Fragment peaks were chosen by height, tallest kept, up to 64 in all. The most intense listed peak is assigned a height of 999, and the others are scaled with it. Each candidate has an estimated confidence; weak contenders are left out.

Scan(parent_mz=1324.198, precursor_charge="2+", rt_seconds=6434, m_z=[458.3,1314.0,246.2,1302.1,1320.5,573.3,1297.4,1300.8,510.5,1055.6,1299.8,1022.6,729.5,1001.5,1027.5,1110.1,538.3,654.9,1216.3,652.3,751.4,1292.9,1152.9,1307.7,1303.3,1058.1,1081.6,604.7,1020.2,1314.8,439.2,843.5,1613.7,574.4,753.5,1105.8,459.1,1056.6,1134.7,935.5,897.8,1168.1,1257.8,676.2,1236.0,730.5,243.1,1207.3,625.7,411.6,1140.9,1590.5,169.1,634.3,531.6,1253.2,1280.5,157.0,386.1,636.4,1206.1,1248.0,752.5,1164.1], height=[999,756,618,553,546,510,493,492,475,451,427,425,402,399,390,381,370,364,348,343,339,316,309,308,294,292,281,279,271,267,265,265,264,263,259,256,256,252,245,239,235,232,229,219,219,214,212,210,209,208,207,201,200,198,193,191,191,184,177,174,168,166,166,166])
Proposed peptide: [Carbamyl]-AAGPVGGVVGGAVGAATGTVGGVLGVDPDAR 35%
Explained peaks:
b2-NH3+: 169.1
b3+: 243.1
y2+: 246.2
b5+: 439.2
y4+: 458.3
y4+ iso1: 459.1
y5+: 573.3
b8-H2O+: 634.3
b8+: 652.3
y7+: 729.5
y7+ iso1: 730.5
b9+: 751.4
b9+ iso1: 752.5
y11+: 1055.6
y11+ iso1: 1056.6

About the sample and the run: Species: Methylorubrum extorquens PA1. Recorded for this sample: strain: PA1; material: bacterial cells; setting: in planta (Arabidopsis thaliana phyllosphere). Proteolysis was carried out with trypsin. Instrument used: Orbitrap Fusion. Fragmentation used: HCD. Low-resolution MS/MS; allow 0.5 m/z on fragment masses.